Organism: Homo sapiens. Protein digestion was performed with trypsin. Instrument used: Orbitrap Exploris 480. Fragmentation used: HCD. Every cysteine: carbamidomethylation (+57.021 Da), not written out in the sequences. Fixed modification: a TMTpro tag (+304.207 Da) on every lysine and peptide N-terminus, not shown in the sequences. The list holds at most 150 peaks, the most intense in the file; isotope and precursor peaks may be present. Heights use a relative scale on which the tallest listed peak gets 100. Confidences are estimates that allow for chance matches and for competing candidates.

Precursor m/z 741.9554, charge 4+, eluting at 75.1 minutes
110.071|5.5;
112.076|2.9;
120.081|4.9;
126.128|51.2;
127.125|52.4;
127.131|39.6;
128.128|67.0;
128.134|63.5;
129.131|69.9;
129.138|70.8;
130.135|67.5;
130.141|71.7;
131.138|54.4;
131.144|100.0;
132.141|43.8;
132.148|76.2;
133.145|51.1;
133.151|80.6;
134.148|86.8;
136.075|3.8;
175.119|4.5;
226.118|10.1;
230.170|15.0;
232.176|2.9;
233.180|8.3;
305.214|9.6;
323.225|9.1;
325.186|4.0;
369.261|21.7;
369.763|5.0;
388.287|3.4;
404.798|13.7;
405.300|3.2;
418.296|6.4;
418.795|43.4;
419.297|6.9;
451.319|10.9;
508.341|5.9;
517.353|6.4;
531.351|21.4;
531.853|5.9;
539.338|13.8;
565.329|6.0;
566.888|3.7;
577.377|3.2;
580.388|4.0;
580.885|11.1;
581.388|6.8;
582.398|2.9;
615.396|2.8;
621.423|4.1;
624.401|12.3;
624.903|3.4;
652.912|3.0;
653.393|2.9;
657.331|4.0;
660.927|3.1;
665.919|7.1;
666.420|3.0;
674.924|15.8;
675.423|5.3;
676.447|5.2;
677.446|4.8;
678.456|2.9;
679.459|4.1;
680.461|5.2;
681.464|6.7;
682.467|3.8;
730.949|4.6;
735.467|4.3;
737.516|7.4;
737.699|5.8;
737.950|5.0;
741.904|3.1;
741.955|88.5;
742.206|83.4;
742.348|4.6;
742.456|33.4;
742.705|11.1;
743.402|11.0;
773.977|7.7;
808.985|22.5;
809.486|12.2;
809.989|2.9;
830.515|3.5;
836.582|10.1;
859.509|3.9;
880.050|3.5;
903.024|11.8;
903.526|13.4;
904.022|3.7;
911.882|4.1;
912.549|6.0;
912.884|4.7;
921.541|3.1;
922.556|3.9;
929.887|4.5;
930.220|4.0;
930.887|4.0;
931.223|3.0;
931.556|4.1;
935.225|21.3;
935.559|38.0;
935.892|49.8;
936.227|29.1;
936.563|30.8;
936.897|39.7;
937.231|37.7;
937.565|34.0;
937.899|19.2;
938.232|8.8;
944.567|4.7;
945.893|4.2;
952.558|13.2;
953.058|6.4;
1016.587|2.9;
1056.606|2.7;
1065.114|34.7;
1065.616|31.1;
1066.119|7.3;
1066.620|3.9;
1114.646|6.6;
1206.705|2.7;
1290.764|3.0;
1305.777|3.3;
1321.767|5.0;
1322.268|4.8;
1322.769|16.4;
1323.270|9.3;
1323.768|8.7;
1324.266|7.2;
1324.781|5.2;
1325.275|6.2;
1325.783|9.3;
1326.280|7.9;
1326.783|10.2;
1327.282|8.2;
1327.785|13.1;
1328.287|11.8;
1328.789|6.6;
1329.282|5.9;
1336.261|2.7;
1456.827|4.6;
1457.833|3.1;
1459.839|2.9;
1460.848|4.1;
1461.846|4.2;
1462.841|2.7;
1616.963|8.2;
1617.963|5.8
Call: KVPQVSTPTLVEVSRNLGK
Assignment confidence: 0.99
Not ruled out: none found
Modifications: only the fixed ones | Molecular formula: C114[13C]21H233N29[15N]6O37 | Theoretical neutral mass: 2963.7953 Da | Share of listed intensity explained: 72% | Bonds covered: 15 of 18
Annotation: reporter = 126.128 | reporter = 127.125 | reporter = 127.131 | reporter = 128.128 | reporter = 128.134 | reporter = 129.131 | reporter = 129.138 | reporter = 130.135 | reporter = 130.141 | reporter = 131.138 | reporter = 131.144 | reporter = 132.141 | reporter = 132.148 | reporter = 133.145 | reporter = 133.151 | reporter = 134.148 | int PQ = 226.118 | intact tag = 305.214 | int VPQ = 325.186 | b1^2+ = 369.261 | b1^2+ isotope = 369.763 | b2^2+ = 418.795 | b2^2+ isotope = 419.297 | y1 = 451.319 | y2 = 508.341 | b4^2+ = 531.351 | b4^2+ isotope = 531.853 | y7^2+ = 539.338 | b5^2+ = 580.885 | b5^2+ isotope = 581.388 | b6-H2O^2+ = 615.396 | y3 = 621.423 | b6^2+ = 624.401 | b6^2+ isotope = 624.903 | y9^2+ = 653.393 | b7-H2O^2+ = 665.919 | b7-H2O^2+ isotope = 666.420 | b7^2+ = 674.924 | b7^2+ isotope = 675.423 | y4 = 735.467 | b1 = 737.516 | parent-NH3^4+ = 737.699 | parent-NH3^4+ isotope = 737.950 | parent^4+ = 741.955 | parent^4+ isotope = 742.206 | parent^4+ 2nd isotope = 742.456 | parent^4+ 3rd isotope = 742.705 | b9^2+ = 773.977 | y12^2+ = 808.985 | y12^2+ isotope = 809.486 | y12^2+ 2nd isotope = 809.989 | b10^2+ = 830.515 | b2 = 836.582 | y13^2+ = 859.509 | b11^2+ = 880.050 | y14^2+ = 903.024 | y14^2+ isotope = 903.526 | y14^2+ 2nd isotope = 904.022 | b12^2+ = 944.567 | y15^2+ = 952.558 | y15^2+ isotope = 953.058 | y16^2+ = 1016.587 | y17-NH3^2+ = 1056.606 | y17^2+ = 1065.114 | y17^2+ isotope = 1065.616 | y17^2+ 2nd isotope = 1066.119 | y17^2+ 3rd isotope = 1066.620 | y18^2+ = 1114.646 | y8 = 1206.705 | y9 = 1305.777 | y12 = 1616.963 | y12 isotope = 1617.963